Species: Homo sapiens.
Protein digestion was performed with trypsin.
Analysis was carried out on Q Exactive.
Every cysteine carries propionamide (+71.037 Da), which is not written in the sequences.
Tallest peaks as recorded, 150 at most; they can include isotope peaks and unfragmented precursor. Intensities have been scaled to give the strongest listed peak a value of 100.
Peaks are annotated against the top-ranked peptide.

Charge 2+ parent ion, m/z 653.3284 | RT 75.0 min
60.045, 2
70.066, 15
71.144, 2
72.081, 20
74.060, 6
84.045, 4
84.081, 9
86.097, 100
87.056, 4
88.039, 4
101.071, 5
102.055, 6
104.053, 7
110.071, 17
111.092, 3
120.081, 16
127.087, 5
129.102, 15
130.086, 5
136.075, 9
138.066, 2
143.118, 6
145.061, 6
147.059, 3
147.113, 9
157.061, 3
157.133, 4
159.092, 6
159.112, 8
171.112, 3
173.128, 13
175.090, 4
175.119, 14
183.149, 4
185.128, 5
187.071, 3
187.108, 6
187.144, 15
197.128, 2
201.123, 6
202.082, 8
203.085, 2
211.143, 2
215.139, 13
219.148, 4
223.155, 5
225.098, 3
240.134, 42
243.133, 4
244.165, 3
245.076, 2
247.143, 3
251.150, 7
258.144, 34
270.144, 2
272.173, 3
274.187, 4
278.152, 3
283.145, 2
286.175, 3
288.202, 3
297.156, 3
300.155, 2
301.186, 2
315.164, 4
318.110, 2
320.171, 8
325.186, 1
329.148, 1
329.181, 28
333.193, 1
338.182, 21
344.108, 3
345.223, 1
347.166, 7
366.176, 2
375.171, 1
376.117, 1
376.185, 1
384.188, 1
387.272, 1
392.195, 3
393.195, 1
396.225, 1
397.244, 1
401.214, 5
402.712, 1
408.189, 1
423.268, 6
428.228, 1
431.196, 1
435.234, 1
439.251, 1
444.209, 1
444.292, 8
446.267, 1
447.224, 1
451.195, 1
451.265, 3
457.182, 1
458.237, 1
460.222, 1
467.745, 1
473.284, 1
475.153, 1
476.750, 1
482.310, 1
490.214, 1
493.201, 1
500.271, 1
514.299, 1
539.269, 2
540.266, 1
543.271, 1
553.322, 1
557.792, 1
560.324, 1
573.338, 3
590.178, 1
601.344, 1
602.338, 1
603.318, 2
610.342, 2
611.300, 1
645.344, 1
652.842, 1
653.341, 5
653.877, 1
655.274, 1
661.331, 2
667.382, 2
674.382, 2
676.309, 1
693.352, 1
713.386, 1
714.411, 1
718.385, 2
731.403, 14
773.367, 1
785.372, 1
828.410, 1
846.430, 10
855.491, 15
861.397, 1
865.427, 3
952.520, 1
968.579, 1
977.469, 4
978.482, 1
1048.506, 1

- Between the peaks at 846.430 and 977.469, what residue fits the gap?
  The residue matching the gap of 131.039 is methionine (M), residue mass 131.040.

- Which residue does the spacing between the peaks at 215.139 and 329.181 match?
  Spacing 114.042 -> asparagine (N), residue mass 114.043.

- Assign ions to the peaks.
  86.097 [Imm-L/I] | 258.144 [y(2)-H2O] | 329.181 [b(3)] | 72.081 [Imm-V] | 187.144 [a(2)] | 129.102 [y(1)-H2O] | 215.139 [b(2)] | 846.430 [y(7)] | 147.113 [y(1)] | 84.081 [Imm-K-NH3] | 104.053 [Imm-M] | 102.055 [Imm-E] | 74.060 [a(1)] | 101.071 [Imm-Q] | 130.086 [y(1)-NH3] | 87.056 [Imm-N] | 315.164 [SQV internal] | 977.469 [y(8)] | 84.045 [Imm-E-H2O] | 297.156 [SQV-H2O internal] | 197.128 [b(2)-H2O] | 60.045 [Imm-S] | 301.186 [a(3)] | 460.222 [b(4)] | 444.209 [SQVE internal]

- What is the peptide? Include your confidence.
  TINMQQSQVEK
Estimated confidence: secure, 98%
Lower-ranked matches: none in contention
Likely co-fragmented peptide: ISHLPLVEELR (2+, m/z 653.38): 175.119 [y(1)] | 201.123 [b(2)] | 288.202 [y(2)] | 338.182 [b(3)] | 451.265 [b(4)] | 855.491 [y(7)] | 968.579 [y(8)]